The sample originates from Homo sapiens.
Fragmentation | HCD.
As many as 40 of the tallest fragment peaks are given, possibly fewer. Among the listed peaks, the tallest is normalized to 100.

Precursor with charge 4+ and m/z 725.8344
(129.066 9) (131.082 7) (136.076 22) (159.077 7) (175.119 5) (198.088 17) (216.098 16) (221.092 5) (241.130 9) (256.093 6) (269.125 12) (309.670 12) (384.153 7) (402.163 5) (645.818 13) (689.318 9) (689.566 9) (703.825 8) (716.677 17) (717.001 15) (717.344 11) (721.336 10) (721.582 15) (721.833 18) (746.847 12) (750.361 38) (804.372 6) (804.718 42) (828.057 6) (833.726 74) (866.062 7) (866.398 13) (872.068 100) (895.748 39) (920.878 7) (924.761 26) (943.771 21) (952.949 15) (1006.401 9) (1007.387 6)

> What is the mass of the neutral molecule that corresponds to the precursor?
It comes to 2899.308 Da, via (m/z − 1.00728) × 4.

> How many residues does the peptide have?
The peptide has 27 residues.

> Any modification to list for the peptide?
None.

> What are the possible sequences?
- AGSADSYTSRPSLDSDVSLEEDRESAR 0.99

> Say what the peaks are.
y1 = 175.119, y5^2+ = 309.670, y11^2+ = 645.818, y13^2+ = 746.847, y17^2+ = 952.949, y19^3+ = 716.677, y20^3+ = 750.361, y21^3+ = 804.718, y22^3+ = 833.726, y23^3+ = 872.068, y24^3+ = 895.748, y25^3+ = 924.761, y26^3+ = 943.771, b2 = 129.066, b3 = 216.098, b5 = 402.163, b3-18 = 198.088, b4-18 = 269.125, b5-18 = 384.153, p-18^4+ = 721.336, p-17^4+ = 721.582, SA-28 internal = 131.082, SA internal = 159.077, immonium Y = 136.076, p-17^4+ isotope = 721.833

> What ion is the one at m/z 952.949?
The identity of the m/z 952.949 peak is y17^2+: the last 17 residues (PSLDSDVSLEEDRESAR), charge 2+.

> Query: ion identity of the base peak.
mz=872.068; ion=y23^3+; description=the last 23 residues (DSYTSRPSLDSDVSLEEDRESAR), charge 3+